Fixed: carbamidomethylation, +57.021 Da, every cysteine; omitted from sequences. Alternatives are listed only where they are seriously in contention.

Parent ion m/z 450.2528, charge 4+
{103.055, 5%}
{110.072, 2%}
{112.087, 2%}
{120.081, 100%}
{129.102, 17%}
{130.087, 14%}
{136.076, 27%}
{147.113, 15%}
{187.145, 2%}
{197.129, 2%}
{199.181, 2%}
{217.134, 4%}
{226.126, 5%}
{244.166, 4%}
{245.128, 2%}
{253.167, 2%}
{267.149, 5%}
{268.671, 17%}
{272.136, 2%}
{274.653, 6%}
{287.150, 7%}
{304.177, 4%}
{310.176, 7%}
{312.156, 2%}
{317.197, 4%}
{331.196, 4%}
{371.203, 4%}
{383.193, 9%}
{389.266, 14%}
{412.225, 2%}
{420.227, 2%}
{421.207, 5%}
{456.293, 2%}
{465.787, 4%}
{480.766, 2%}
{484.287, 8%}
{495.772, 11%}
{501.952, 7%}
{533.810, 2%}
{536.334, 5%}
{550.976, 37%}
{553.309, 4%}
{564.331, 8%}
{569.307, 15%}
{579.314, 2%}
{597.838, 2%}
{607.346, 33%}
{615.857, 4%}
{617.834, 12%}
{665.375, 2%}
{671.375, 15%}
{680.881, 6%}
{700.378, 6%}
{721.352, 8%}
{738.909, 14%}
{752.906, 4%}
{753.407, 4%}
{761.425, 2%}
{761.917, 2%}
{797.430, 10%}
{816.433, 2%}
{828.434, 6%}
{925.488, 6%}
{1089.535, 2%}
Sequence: FFRIPFIRPADQYK
Probability correct: 0.99
Modifications: none | Precursor mass error: +5.3 ppm | Explained intensity: 60% | Protein: Unconventional myosin-VI (MYO6, Q9UM54) | Location: 1179-1192 | Protein's organism: Homo sapiens | Measured neutral mass: 1796.982 Da
Annotated peaks:
- 112.087: Imm-R-NH3
- 120.081: Imm-F
- 129.102: y1-H2O
- 130.087: y1-NH3
- 136.076: Imm-Y
- 147.113: y1
- 217.134: internal PF-CO
- 226.126: b3^2
- 245.128: internal PF
- 267.149: a2
- 304.177: internal FR
- 310.176: y2
- 331.196: b5^2
- 412.225: y10^3
- 420.227: y3-H2O
- 421.207: y3-NH3
- 495.772: y8^2
- 501.952: y12^3
- 536.334: a4
- 550.976: y13^3
- 564.331: b4
- 569.307: y9^2
- 617.834: y10^2
- 665.375: y11-H2O^2
- 680.881: b11^2
- 721.352: y6

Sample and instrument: In terms of species, the sample is from Homo sapiens. Sample conditions: material: stimulated saliva; extract: LysC and trypsin digest; method: nano-LC C18 reversed phase, Q Exactive HF, top12 DDA HCD. Cleaved with trypsin. The fragmentation method was HCD.